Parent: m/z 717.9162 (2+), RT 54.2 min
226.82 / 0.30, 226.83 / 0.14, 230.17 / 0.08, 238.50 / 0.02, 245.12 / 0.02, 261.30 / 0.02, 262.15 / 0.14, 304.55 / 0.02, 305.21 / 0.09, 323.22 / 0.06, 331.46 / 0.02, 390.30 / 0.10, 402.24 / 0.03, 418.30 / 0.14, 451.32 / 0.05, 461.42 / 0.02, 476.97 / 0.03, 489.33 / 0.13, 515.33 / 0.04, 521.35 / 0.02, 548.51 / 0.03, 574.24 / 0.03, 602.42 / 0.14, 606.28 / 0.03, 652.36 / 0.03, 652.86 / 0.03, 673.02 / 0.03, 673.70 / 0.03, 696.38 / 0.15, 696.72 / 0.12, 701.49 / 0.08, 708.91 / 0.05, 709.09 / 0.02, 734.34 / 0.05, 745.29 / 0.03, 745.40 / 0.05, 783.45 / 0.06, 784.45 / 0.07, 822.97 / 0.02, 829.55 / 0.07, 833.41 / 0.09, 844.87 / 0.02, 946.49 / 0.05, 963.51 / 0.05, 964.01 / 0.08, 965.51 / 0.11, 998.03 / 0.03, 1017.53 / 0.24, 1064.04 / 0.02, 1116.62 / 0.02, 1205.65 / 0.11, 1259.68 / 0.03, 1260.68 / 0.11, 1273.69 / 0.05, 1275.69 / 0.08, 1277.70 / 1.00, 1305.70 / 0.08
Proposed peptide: (tmtpro)-IAIVQTNESR
Match probability: 99%
PTMs: a TMTpro tag on the N-terminus | Monoisotopic mass: 1433.8163 Da | Error: +1.1 ppm | Backbone bonds with an ion: 6 of 9 | Protein match: DUF4468 domain-containing protein (Bd1218, Q6MNM8) | Location: 119-128 | Protein's organism: Bdellovibrio bacteriovorus | Precursor neutral mass: 1433.818 Da | Order not fixed by the main ion series: T6-E8, S9-R10
Interpreted peaks:
m/z 1017.53: y9
m/z 602.42: b3
m/z 262.15: y2
m/z 418.30: b1
m/z 489.33: b2
m/z 390.30: a1
m/z 833.41: y7
m/z 305.21: tag ion
m/z 701.49: b4
m/z 829.55: b5
m/z 946.49: y8
m/z 734.34: y6
m/z 708.91: precursor-H2O++
m/z 606.28: y5
m/z 245.12: y2-NH3

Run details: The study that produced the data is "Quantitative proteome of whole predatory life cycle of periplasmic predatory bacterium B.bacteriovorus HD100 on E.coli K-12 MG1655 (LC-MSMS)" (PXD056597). Sample from Bdellovibrio bacteriovorus HD100. Experimental condition: strain: HD100 and K-12 MG1655; material: cell pellet; genotype: wild type; medium: Ca/HEPES buffer. The peptides result from digestion with trypsin. Acquisition was done on Orbitrap Fusion Lumos.